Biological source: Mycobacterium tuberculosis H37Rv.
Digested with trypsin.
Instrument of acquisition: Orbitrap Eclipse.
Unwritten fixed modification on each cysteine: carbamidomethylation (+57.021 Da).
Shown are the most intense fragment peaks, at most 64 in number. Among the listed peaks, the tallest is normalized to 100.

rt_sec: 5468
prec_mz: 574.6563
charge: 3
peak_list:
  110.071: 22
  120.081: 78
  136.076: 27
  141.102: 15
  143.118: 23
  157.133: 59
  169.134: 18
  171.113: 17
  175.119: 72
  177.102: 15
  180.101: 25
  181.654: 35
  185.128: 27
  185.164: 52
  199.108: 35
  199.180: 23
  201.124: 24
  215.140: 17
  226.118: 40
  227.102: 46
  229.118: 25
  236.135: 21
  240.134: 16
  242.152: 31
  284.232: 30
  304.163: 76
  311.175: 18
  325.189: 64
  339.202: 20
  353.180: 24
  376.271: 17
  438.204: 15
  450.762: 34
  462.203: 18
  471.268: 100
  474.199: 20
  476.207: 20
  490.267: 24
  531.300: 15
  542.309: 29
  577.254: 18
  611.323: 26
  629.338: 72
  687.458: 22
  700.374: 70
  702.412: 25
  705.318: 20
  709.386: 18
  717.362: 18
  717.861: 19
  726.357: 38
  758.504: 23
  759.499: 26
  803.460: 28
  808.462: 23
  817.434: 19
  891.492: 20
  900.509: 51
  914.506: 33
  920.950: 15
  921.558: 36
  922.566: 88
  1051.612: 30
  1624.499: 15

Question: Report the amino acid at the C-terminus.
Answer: Residue: arginine (R).

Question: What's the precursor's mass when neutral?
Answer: Mass (neutral) 1720.947 Da, computed as (m/z − 1.00728) × 3.

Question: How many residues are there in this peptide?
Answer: The peptide has 19 residues.

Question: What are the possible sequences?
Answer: ALGLDPAAVTIASAPAGAR [high, 99%]

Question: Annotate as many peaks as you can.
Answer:
471.268 y5
629.338 y7
175.119 y1
700.374 y8
157.133 a2
226.118 PAG internal
914.506 y10
242.152 b3
542.309 y6
185.128 b2
611.323 y7-H2O
808.462 b9
236.135 y5^2
891.492 b10-H2O
339.202 PAAV internal
709.386 b8
240.134 PAA internal